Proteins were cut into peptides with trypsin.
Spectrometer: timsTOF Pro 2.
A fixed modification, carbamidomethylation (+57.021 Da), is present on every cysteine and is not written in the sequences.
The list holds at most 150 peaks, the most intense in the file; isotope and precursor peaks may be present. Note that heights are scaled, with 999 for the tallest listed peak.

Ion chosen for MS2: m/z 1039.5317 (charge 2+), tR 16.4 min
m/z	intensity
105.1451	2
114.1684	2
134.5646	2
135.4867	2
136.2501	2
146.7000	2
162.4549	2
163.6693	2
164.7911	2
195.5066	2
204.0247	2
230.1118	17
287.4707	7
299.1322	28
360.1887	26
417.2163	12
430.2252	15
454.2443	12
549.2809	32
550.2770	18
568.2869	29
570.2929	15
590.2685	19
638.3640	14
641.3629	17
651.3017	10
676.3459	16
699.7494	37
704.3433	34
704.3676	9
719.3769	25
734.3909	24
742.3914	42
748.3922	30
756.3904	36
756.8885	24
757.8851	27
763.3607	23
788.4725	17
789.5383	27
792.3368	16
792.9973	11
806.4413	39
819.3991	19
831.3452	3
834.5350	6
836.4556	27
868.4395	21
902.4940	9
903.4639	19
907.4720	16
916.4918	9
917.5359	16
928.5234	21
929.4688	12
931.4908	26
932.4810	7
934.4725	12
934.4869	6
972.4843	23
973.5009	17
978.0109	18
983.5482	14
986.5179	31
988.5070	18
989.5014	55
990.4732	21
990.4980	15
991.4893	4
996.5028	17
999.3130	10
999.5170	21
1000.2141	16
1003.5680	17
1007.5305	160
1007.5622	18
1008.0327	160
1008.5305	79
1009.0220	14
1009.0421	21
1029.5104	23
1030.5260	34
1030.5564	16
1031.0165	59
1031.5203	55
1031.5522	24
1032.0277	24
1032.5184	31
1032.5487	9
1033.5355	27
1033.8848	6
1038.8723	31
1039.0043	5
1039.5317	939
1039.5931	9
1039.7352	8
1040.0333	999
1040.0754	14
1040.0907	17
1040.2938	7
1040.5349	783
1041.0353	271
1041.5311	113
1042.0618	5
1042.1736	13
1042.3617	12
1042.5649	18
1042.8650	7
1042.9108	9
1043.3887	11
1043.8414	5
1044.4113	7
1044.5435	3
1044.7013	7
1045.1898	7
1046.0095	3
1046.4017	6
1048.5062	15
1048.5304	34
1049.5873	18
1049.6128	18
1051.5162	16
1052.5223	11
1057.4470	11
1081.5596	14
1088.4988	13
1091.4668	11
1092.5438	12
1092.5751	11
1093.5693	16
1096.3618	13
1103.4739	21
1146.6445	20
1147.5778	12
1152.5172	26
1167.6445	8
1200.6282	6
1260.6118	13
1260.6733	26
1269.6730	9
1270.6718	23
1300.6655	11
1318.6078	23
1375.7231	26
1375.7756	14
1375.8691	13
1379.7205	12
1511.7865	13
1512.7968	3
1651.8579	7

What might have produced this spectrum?
GATLSHHNIVNNSM(+15.99)LIGQR 99%

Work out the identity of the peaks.
precursor++ M+1 1040.03, precursor++ 1039.53, precursor-CH4SO++ M+1 1008.03, precursor-CH4SO++ 1007.53, precursor-CH4SO++ M+2 1008.53, precursor-NH3++ 1031.02, precursor-NH3++ M+1 1031.52, y13++ 756.39, precursor-H2O++ 1030.53, y9 1048.53, b7 704.34, b6-H2O 549.28, y11 1260.67, b9 931.49, precursor-NH3++ M+2 1032.03, y13++ M+1 756.89, y15++ 868.44, b3 230.11, b10 1030.56, b5 430.23, y13 1511.79, y8 934.47, y10 1147.58, y13 M+1 1512.80

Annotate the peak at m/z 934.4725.
Ion: y8. m/z: 934.4725. Corresponds to the last 8 residues (NSMLIGQR), charge 1+.

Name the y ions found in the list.
y8, y9, y10, y11, y13 and y15.

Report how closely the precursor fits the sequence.
Using the theoretical m/z of 1039.5316, one obtains an error of +0.1 ppm.

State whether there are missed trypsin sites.
It has none.